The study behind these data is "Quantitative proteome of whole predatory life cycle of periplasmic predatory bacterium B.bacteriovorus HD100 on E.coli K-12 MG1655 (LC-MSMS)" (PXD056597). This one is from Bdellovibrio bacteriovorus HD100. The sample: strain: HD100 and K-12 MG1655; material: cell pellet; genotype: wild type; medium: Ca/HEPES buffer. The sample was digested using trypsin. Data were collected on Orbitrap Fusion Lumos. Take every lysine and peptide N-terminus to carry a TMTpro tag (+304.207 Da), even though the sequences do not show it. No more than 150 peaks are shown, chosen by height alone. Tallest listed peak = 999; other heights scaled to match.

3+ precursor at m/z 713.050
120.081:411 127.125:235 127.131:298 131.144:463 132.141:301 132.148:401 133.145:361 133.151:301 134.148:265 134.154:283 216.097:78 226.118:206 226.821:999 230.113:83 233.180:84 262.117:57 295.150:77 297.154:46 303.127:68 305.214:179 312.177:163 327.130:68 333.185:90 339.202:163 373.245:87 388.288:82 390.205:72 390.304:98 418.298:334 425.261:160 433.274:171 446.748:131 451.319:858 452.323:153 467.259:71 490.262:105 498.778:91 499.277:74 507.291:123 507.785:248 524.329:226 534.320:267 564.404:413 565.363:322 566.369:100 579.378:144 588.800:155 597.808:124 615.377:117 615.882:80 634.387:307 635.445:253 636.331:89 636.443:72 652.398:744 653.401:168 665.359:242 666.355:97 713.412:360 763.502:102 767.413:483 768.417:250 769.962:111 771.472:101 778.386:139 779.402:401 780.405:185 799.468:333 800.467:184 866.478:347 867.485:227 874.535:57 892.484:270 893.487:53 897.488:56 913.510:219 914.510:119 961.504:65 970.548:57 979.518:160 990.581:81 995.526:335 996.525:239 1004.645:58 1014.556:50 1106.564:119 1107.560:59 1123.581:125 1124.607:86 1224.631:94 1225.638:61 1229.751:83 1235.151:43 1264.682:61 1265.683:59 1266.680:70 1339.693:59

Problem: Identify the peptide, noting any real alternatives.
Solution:
* LFSFNTQEVNEVLHR (99%)

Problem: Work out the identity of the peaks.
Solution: imm(F) (120.081), reporter ion (127.125), reporter ion (127.131), reporter ion (131.144), reporter ion (132.141), reporter ion (132.148), reporter ion (133.145), reporter ion (133.151), reporter ion (134.148), reporter ion (134.154), y2-NH3 (295.150), tag ion (305.214), y2 (312.177), a1 (390.304), b1 (418.298), y3 (425.261), y4 (524.329), b2 (565.363), b2 13C (566.369), b3-H2O (634.387), b3 (652.398), b3 13C (653.401), y6 (767.413), y6 13C (768.417), a4 (771.472), b4 (799.468), b4 13C (800.467), y7 (866.478), y7 13C (867.485), b5 (913.510), b5 13C (914.510), y8 (995.526), y8 13C (996.525), b6 (1014.556), y9-NH3 (1106.564), y9-NH3 13C (1107.560), y9 (1123.581), b7-H2O (1124.607), y10 (1224.631), y10 13C (1225.638)
Probable co-eluting peptide: QTMNLSQSLVITPQLQQAIK [z=4] - y1 (451.319), b2 (534.320), y2 (564.404), b3 (665.359), y4 (763.502), b4 (779.402), b5 (892.484), b6 (979.518), y6 (1004.645), y8 (1229.751)